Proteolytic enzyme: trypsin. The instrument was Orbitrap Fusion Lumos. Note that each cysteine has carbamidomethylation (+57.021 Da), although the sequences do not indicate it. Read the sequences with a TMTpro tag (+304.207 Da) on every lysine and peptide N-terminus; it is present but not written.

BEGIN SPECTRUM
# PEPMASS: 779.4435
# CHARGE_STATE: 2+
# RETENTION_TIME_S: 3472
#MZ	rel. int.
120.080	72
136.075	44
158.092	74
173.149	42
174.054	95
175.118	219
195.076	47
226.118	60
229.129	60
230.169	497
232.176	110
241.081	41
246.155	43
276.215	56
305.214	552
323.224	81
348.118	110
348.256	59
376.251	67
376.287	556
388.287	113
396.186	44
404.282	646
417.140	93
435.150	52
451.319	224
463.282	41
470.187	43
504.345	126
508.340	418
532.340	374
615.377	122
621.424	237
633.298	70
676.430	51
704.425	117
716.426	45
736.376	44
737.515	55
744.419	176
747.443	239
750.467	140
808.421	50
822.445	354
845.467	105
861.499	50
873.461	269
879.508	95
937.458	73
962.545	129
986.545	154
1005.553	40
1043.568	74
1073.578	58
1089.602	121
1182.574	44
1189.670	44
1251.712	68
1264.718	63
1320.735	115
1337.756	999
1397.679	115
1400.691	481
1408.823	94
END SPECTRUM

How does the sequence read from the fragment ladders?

For the precursor at m/z 779.4435 in charge state 2+, the neutral mass is 1556.872 Da.

y series, read from the C-terminus, starting from water plus a proton (19.018):
y1 451.319: +432.301 = K(+304.21)
y2 508.340: +57.021 = G
y3 621.424: +113.084 = L/I
y4 750.467: +129.043 = E
y5 879.508: +129.041 = E
Between the last y ion and the whole peptide (MH+): 678.37 = residues not identified by this step

We read the b series from the N-terminus, starting from a proton (1.007):
b1 404.282: +403.275 = V with the terminal +304.21
b2 532.340: +128.058 = Q
b4 808.421: +276.081 = possibly E + M(+15.99) (order not shown)
b5 937.458: +129.037 = E
Between the last b ion and the whole peptide (MH+ - H2O): 602.41 = residues not identified by this step

Given the precursor mass, the b ion at 532.340 and the y ion at 879.508 break bonds that are 147.04 apart: M(+15.99)

Calculated mass 1556.873 Da; matched peptide VQM(+15.99)EELGK. The mass differences alone cannot distinguish L from I.

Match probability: 99%
Labelled peaks:
cleaved tag 305.214
a1 376.287
b1 404.282
y1 451.319
a2 504.345
y2 508.340
b2 532.340
b3-CH4SO 615.377
y3 621.424
b4-CH4SO 744.419
prec-CH4SO 2+ 747.443
y4 750.467
b4 808.421
y5-H2O 861.499
b5-CH4SO 873.461
y5 879.508
b5 937.458
y6-CH4SO 962.545
b6-CH4SO 986.545
b7-CH4SO 1043.568